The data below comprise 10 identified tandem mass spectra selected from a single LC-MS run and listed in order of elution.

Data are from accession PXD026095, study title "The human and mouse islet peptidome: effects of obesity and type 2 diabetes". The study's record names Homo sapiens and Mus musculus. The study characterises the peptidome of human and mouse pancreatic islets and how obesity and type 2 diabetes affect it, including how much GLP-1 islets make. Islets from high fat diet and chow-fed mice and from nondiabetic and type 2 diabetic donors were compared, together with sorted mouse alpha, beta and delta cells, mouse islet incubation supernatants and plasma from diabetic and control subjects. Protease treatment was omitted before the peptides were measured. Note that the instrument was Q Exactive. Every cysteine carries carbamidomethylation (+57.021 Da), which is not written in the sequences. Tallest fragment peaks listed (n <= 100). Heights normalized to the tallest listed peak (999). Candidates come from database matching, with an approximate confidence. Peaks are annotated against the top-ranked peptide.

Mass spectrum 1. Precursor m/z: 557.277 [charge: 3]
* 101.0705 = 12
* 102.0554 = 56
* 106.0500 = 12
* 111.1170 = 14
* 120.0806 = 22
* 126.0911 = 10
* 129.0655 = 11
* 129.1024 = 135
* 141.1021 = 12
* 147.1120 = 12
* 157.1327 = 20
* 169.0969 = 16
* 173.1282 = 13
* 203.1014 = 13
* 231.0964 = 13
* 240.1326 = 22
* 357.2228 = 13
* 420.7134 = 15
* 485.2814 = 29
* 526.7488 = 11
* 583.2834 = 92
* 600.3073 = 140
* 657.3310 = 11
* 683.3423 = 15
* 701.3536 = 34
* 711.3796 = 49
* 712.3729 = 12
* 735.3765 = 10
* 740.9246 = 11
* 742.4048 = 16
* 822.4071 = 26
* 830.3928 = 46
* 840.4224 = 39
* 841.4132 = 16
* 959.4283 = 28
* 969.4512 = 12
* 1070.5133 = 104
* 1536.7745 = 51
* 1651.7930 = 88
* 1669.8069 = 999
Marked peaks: 101.0705 imm(Q); 102.0554 imm(E); 106.0500 y1; 120.0806 imm(F); 357.2228 b3; 420.7134 y7^2+; 485.2814 b4; 526.7488 y9-H2O^2+; 583.2834 y5; 600.3073 b5; 657.3310 b11-NH3^2+; 683.3423 b6-H2O; 701.3536 b6; 711.3796 y6; 822.4071 y7-H2O; 830.3928 b7; 840.4224 y7; 959.4283 b8; 969.4512 y8; 1070.5133 y9; 1669.8069 p
Candidates:
- RSLQDTEEKSRSFS | 99%
Formula: C68H112N22O27
Monoisotopic mass: 1668.8067 Da
Matched intensity: 78%
Bonds covered: 8 of 13

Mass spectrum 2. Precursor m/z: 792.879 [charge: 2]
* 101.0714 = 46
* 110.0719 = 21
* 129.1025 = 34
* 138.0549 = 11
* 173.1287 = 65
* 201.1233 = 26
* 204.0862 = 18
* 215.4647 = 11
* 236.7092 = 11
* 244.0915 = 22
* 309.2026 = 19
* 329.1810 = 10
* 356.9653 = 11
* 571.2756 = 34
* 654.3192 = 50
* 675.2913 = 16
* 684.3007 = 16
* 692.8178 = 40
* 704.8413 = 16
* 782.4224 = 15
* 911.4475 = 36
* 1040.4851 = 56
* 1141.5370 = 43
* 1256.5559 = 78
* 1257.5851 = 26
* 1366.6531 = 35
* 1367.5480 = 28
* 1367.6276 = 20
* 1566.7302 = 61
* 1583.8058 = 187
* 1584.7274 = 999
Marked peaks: 101.0714 imm(Q); 173.1287 a2; 201.1233 b2; 329.1810 b3; 571.2756 y10^2+; 654.3192 y6; 684.3007 y12-NH3^2+; 692.8178 y12^2+; 704.8413 b12^2+; 782.4224 y7; 911.4475 y8; 1040.4851 y9; 1141.5370 y10; 1256.5559 y11; 1367.6276 y12-NH3
Candidates:
- SLQDTEEKSRSFSA | 99%
Formula: C65H105N19O27
Monoisotopic mass: 1583.7427 Da
Matched intensity: 27%
Bonds covered: 8 of 13

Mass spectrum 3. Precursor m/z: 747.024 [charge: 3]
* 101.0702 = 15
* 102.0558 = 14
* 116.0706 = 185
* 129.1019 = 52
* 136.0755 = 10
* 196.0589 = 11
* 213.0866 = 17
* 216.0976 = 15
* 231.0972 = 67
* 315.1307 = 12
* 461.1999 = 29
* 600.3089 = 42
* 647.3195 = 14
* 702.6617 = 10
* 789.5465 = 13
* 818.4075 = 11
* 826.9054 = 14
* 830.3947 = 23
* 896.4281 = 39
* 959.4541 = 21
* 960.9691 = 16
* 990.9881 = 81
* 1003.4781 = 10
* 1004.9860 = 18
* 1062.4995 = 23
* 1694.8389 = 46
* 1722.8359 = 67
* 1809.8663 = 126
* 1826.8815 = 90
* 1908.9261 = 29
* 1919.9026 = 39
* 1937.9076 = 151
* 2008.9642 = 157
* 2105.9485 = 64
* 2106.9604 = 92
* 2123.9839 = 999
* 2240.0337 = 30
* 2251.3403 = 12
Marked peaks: 101.0702 imm(Q); 102.0558 imm(E); 116.0706 y1; 213.0866 y2-H2O; 216.0976 int(SQ); 231.0972 y2; 315.1307 int(QAD); 600.3089 b5; 830.3947 b7; 896.4281 b16-H2O^2+; 1004.9860 b18^2+; 1062.4995 b19^2+; 1694.8389 a15; 1722.8359 b15; 1809.8663 b16; 1919.9026 b17-H2O; 2008.9642 b18; 2106.9604 b19-NH3; 2123.9839 b19
Candidates:
- RSLQDTEEKSRSFSASQADP | 90%
Formula: C91H147N29O37
Monoisotopic mass: 2238.0513 Da
Matched intensity: 75%
Bonds covered: 6 of 19

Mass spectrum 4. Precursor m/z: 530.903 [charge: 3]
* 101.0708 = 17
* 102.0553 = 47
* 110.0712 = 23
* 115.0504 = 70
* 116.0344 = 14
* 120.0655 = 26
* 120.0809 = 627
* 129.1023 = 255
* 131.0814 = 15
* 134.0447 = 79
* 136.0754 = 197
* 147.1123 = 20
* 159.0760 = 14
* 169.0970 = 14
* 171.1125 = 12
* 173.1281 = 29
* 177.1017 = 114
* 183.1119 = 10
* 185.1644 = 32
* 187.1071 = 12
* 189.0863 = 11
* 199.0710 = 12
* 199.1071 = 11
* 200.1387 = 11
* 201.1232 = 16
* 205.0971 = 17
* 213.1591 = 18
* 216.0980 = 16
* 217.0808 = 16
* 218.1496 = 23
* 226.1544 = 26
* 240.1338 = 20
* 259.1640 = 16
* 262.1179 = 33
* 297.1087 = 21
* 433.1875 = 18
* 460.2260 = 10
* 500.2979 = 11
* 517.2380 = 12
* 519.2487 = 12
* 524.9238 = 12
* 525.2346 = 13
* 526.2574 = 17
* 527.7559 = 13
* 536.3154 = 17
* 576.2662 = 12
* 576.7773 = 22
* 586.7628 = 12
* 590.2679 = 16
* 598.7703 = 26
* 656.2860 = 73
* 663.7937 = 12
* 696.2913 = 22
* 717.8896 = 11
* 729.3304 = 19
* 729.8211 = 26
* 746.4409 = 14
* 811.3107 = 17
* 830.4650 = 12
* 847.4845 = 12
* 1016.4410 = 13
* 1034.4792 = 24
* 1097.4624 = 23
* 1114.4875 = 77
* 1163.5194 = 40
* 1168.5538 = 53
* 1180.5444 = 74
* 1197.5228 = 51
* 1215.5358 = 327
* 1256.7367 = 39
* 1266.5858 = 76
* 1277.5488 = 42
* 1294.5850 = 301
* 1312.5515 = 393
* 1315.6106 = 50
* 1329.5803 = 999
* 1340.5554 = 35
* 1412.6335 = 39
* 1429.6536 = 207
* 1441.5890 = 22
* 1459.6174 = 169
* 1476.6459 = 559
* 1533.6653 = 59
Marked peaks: 102.0553 imm(E); 115.0504 b2; 116.0344 y1-H2O; 120.0809 imm(F); 134.0447 y1; 136.0754 imm(Y); 177.1017 int(GF-CO); 205.0971 int(GF); 216.0980 int(NT); 262.1179 b3; 297.1087 y2; 526.2574 b9^2+; 656.2860 y10-H2O^2+; 696.2913 y5; 729.3304 b12^2+; 729.8211 y11-H2O^2+; 811.3107 y6; 1034.4792 b9-NH3; 1097.4624 y8-NH3; 1114.4875 y8; 1163.5194 b10-NH3; 1180.5444 b10; 1197.5228 y9-H2O; 1215.5358 y9; 1266.5858 a11; 1277.5488 b11-NH3; 1294.5850 b11; 1312.5515 y10-NH3; 1329.5803 y10; 1459.6174 y11-NH3; 1476.6459 y11; 1533.6653 y12
Candidates:
- GGFNTFRDRENYD | 99%
Formula: C68H95N21O24
Monoisotopic mass: 1589.6859 Da
Matched intensity: 77%
Bonds covered: 11 of 12

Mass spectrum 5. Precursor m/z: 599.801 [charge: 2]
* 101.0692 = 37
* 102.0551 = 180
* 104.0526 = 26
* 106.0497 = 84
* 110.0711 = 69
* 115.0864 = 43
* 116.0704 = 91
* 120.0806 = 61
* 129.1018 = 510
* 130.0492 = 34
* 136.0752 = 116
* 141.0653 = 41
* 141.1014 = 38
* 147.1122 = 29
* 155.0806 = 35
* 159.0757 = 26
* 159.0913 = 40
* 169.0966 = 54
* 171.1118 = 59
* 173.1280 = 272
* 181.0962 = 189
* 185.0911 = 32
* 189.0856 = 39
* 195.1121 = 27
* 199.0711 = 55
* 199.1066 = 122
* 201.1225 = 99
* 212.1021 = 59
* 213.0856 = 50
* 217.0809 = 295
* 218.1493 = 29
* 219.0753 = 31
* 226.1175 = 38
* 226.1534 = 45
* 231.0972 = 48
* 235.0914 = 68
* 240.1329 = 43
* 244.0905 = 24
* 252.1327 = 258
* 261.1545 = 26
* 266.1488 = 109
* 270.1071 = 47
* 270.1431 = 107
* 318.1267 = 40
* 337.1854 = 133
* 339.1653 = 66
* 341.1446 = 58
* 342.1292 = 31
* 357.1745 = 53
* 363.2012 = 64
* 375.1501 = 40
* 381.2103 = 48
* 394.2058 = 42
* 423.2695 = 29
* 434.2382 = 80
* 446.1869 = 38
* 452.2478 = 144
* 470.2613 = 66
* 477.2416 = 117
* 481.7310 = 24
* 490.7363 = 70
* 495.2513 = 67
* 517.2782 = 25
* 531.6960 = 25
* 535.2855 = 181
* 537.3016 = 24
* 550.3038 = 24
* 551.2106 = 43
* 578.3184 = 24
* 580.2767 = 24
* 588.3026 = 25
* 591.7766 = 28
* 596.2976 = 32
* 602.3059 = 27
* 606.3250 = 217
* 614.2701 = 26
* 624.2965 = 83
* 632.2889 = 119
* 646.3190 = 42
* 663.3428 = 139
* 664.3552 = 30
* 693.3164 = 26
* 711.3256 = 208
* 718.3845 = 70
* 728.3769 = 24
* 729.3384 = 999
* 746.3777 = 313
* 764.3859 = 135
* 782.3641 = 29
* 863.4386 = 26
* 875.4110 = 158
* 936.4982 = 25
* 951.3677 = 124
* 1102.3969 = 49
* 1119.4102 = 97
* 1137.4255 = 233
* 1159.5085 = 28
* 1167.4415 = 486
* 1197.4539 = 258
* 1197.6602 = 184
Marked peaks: 102.0551 imm(E); 106.0497 y1; 173.1280 a2; 201.1225 b2; 217.0809 y2-H2O; 235.0914 y2; 240.1329 int(PAA); 252.1327 int(PTA-H2O); 266.1488 int(APP); 270.1431 int(PTA); 318.1267 y3-H2O; 337.1854 int(APPA); 375.1501 y4-H2O; 381.2103 b4-H2O; 394.2058 int(PPAAG); 446.1869 y5-H2O; 452.2478 b5-H2O; 470.2613 b5; 495.2513 int(PPAAGT); 535.2855 int(PTAPPA); 614.2701 y7-H2O; 632.2889 y7; 664.3552 b7; 711.3256 y8-H2O; 729.3384 y8; 782.3641 y9-H2O
Candidates:
- SLPTAPPAAGTES | 99%
Formula: C51H83N13O20
Monoisotopic mass: 1197.5877 Da
Matched intensity: 39%
Bonds covered: 6 of 12

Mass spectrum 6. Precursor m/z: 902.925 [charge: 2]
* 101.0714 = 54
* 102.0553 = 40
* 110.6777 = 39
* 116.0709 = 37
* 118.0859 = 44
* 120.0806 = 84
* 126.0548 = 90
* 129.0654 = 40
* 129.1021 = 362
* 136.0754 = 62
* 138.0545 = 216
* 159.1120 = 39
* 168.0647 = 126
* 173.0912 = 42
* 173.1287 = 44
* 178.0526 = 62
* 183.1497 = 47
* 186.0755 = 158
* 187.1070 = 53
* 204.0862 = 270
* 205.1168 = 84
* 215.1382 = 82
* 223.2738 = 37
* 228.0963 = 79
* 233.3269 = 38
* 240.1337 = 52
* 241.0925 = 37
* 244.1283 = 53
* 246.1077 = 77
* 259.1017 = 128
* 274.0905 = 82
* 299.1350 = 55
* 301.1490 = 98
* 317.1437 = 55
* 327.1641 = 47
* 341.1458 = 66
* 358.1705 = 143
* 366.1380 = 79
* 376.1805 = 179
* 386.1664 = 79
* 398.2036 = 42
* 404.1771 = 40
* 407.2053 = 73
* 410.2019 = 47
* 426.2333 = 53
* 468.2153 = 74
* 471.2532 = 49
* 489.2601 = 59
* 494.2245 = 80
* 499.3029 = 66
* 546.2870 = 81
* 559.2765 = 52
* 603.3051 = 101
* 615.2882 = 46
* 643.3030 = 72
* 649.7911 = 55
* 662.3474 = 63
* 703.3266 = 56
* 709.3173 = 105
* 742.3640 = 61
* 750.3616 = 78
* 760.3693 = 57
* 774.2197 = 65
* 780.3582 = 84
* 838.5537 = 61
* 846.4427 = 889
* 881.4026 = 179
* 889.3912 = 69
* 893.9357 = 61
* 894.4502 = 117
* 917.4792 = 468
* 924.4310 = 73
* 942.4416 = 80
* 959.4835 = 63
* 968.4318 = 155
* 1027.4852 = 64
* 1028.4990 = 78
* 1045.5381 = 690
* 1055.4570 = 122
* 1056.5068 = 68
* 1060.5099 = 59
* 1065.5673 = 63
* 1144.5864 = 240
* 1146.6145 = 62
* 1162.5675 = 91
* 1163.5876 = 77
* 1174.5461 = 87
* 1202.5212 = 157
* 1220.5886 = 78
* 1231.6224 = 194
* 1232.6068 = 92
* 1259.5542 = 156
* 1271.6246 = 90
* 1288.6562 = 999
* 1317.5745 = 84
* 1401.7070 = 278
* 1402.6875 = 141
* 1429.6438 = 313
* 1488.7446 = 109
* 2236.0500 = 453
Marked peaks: 101.0714 imm(Q); 118.0859 y1; 120.0806 imm(F); 136.0754 imm(Y); 187.1070 y2-H2O; 205.1168 y2; 228.0963 int(SSA-H2O); 244.1283 y3-H2O; 246.1077 int(SSA); 259.1017 int(GGGS); 301.1490 y4-H2O; 358.1705 y5-H2O; 376.1805 y5; 407.2053 b3; 471.2532 y6-H2O; 489.2601 y6; 546.2870 y7; 603.3051 y8; 649.7911 b13-H2O^2+; 709.3173 b6; 750.3616 y9; 780.3582 b7; 881.4026 b8; 924.4310 y11; 968.4318 b9; 1055.4570 b10; 1202.5212 b11; 1259.5542 b12; 1429.6438 b14
Candidates:
- SYRQSSATSSFGGLGGGSV | 99%
Formula: C75H117N23O29
Monoisotopic mass: 1803.8388 Da
Matched intensity: 25%
Bonds covered: 12 of 18

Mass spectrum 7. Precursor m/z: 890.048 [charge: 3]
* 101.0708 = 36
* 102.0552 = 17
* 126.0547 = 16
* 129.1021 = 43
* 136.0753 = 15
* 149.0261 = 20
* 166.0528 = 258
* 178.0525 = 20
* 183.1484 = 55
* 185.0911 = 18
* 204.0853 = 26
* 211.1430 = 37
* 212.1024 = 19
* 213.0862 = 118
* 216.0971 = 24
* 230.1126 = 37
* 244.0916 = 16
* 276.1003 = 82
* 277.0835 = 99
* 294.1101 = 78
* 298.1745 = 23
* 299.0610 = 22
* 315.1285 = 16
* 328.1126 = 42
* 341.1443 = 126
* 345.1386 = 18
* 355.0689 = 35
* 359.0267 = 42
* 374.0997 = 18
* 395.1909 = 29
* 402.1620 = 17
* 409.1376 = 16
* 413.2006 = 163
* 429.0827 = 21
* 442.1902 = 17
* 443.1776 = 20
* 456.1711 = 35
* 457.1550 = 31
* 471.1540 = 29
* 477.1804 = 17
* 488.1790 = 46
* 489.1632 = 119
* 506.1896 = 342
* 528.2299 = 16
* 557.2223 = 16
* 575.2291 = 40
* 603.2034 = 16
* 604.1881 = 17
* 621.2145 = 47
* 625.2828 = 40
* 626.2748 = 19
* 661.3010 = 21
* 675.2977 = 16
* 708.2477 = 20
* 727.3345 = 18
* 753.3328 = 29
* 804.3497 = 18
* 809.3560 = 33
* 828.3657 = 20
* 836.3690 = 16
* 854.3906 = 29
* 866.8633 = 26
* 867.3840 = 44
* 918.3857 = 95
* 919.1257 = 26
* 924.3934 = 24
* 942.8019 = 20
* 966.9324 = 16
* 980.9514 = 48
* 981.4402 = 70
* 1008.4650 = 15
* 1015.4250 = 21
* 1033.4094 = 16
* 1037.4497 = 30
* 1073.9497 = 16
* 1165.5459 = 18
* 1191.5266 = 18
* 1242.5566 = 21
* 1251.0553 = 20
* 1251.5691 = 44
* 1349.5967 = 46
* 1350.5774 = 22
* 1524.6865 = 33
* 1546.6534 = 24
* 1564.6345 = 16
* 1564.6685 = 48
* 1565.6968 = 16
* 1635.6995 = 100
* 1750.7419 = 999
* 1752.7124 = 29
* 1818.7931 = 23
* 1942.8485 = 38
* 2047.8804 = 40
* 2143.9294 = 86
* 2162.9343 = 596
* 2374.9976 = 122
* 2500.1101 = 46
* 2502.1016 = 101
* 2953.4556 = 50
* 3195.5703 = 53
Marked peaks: 101.0708 imm(Q); 102.0552 imm(E); 166.0528 y1; 183.1484 int(PL-CO); 185.0911 int(DP-CO); 211.1430 int(PL); 213.0862 int(DP); 216.0971 int(SQ); 230.1126 y2-CH4SO; 244.0916 int(DQ); 276.1003 y2-H2O; 277.0835 y2-NH3; 294.1101 y2; 298.1745 int(PLS); 315.1285 int(QAD); 328.1126 b3; 341.1443 int(PDQ); 345.1386 y3-CH4SO; 402.1620 int(SQAD); 409.1376 y3; 413.2006 int(DPLS); 442.1902 y4-CH4SO; 456.1711 int(DPDQ); 457.1550 b4; 488.1790 y4-H2O; 489.1632 y4-NH3; 506.1896 y4; 603.2034 y5-H2O; 604.1881 y5-NH3; 621.2145 y5; 625.2828 int(PLSDPD); 675.2977 b12^2+; 708.2477 y6; 809.3560 b15-H2O^2+; 854.3906 y8-CH4SO; 866.8633 b16-H2O^2+; 918.3857 y8; 924.3934 b17^2+; 980.9514 b18^2+; 1033.4094 y9; 1191.5266 b10; 1349.5967 b12; 1546.6534 b14-H2O; 1564.6685 b14; 1635.6995 b15; 1750.7419 b16; 1942.8485 b18-H2O; 2162.9343 b20; 2374.9976 b22
Candidates:
- [Gln->pyro-Glu]-QDTEEKSRSFSASQADPLSDPDQM[Oxidation] | 98%
Formula: C108H166N30O47S
Monoisotopic mass: 2667.1242 Da
Matched intensity: 74%
Bonds covered: 14 of 23

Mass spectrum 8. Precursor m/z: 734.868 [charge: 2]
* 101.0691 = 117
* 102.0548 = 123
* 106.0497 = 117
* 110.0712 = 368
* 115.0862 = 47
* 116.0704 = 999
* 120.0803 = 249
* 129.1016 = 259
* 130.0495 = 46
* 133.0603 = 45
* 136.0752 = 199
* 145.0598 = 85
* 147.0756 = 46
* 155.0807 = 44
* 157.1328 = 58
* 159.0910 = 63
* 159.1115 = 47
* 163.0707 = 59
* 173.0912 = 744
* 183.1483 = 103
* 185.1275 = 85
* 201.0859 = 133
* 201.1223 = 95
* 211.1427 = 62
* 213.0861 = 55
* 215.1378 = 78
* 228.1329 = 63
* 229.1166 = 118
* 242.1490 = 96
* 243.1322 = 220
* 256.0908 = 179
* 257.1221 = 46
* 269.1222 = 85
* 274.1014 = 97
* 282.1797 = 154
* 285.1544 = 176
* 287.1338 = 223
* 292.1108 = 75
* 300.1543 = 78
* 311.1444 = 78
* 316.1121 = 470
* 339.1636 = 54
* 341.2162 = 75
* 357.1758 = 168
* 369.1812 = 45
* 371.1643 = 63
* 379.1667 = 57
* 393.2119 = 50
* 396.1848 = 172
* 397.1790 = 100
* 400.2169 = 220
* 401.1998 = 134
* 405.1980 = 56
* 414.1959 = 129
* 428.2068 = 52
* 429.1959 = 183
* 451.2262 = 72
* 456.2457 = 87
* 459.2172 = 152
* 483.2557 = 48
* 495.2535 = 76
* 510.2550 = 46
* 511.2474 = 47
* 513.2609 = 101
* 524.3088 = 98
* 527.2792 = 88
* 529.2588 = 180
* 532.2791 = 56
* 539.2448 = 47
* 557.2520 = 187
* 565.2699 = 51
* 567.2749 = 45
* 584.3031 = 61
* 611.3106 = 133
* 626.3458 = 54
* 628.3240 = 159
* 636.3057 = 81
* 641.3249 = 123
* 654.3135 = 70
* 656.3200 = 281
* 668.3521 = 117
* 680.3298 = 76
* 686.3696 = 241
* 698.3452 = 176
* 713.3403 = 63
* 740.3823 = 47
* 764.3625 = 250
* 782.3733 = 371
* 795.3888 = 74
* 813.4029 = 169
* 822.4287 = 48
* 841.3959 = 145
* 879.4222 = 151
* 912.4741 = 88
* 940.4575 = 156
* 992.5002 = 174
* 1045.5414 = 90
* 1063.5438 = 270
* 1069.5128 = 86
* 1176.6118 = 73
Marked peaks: 101.0691 imm(Q); 102.0548 imm(E); 116.0704 y1; 155.0807 y2-H2O; 173.0912 y2; 201.0859 b2; 228.1329 int(LGG); 269.1222 y4-H2O; 285.1544 int(QVG); 287.1338 y4; 300.1543 int(ELG); 316.1121 b3; 341.2162 int(LQV); 357.1758 int(DLQ); 400.2169 y5; 401.1998 a4; 414.1959 int(GQVE); 429.1959 b4; 456.2457 int(DLQV); 511.2474 y6-H2O; 529.2588 y6; 539.2448 b5-H2O; 557.2520 b5; 628.3240 y7; 656.3200 b6; 713.3403 b7; 795.3888 y9-H2O; 813.4029 y9; 841.3959 b8; 912.4741 y10; 940.4575 b9; 1069.5128 b10
Candidates:
- AEDLQVGQVELGGGP | 99%
Formula: C62H101N17O24
Monoisotopic mass: 1467.7205 Da
Matched intensity: 45%
Bonds covered: 12 of 14

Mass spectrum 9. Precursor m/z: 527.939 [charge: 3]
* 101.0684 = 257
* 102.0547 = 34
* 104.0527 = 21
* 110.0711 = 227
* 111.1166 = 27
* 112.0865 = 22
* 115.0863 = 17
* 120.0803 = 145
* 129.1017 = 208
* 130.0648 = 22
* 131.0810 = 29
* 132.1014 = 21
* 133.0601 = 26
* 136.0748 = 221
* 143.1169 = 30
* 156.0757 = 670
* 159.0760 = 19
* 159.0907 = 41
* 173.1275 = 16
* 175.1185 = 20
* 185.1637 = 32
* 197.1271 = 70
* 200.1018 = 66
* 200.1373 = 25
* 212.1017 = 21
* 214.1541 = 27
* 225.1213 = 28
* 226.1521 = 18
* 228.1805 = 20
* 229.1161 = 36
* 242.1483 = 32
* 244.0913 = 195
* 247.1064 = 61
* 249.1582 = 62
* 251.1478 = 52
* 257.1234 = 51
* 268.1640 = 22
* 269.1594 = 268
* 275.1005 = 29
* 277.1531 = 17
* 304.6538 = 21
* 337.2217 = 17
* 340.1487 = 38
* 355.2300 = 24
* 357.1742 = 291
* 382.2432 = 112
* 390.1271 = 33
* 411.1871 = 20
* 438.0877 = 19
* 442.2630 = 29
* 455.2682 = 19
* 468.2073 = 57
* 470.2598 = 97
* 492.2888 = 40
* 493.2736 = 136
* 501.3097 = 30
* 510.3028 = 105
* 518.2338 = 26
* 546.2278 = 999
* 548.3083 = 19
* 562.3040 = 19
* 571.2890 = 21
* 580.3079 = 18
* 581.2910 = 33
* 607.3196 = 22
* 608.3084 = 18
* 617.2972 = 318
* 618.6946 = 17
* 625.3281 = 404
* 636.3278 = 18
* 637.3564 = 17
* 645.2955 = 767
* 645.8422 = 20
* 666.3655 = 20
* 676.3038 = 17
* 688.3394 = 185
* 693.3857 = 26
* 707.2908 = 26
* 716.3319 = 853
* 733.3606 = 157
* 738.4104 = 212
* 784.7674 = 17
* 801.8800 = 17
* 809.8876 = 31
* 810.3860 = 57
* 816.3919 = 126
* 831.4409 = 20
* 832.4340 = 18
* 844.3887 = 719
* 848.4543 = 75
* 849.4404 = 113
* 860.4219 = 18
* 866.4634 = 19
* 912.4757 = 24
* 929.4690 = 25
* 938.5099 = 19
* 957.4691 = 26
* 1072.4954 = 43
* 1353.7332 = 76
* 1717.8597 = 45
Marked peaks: 110.0711 imm(H); 112.0865 imm(R-NH3); 136.0748 imm(Y); 156.0757 y1; 200.1018 int(AQ); 214.1541 int(QL-CO); 229.1161 int(LD); 242.1483 int(QL); 244.0913 int(DQ); 247.1064 a2; 251.1478 y2-H2O; 269.1594 y2; 275.1005 b2; 304.6538 y5-NH3^2+; 355.2300 int(QLL); 357.1742 int(QLD); 382.2432 y3; 390.1271 b3; 455.2682 int(RVAQ); 470.2598 int(LDQL); 492.2888 y4-H2O; 493.2736 y4-NH3; 510.3028 y4; 518.2338 a4; 546.2278 b4; 607.3196 y5-H2O; 617.2972 a5; 625.3281 y5; 645.2955 b5; 645.8422 y11-NH3^2+; 688.3394 a6; 716.3319 b6; 738.4104 y6; 816.3919 a7; 844.3887 b7; 848.4543 y7-H2O; 849.4404 y7-NH3; 866.4634 y7; 957.4691 b8; 1072.4954 b9
Candidates:
- [Gln->pyro-Glu]-QYDRVAQLDQLLH | 99%
Formula: C70H108N20O22
Monoisotopic mass: 1580.7947 Da
Matched intensity: 77%
Bonds covered: 11 of 12

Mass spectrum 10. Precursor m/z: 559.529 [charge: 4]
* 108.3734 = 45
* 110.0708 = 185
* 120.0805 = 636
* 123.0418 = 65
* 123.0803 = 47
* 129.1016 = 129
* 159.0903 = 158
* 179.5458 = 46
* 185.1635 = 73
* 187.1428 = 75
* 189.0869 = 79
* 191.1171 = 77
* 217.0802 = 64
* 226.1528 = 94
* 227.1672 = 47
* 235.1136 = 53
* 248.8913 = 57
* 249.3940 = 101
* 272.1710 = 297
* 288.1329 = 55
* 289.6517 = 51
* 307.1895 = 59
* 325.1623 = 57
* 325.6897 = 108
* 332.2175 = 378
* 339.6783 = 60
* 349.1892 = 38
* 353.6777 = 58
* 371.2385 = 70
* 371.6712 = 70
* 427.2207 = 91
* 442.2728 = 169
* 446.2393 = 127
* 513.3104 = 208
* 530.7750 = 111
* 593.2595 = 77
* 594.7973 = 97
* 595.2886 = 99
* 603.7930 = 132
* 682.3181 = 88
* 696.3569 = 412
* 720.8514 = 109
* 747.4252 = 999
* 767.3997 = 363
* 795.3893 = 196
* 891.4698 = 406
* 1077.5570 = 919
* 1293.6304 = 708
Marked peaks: 110.0708 imm(H); 120.0805 imm(F); 159.0903 imm(W); 189.0869 int(DT-CO); 217.0802 int(DT); 272.1710 y2; 325.6897 y6^2+; 353.6777 b6-H2O^2+; 371.2385 y3; 442.2728 y4; 446.2393 y9^2+; 513.3104 y5; 530.7750 y10-NH3^2+; 593.2595 b5-H2O; 594.7973 y11-H2O^2+; 595.2886 y11-NH3^2+; 603.7930 y11^2+; 720.8514 y13^2+; 747.4252 y7; 767.3997 a7; 795.3893 b7; 891.4698 y9; 1077.5570 y10; 1293.6304 y12
Candidates:
- HKEDTLAFSEWGSPHAAVPR | 99%
Formula: C100H147N29O30
Monoisotopic mass: 2234.0869 Da
Matched intensity: 74%
Bonds covered: 11 of 19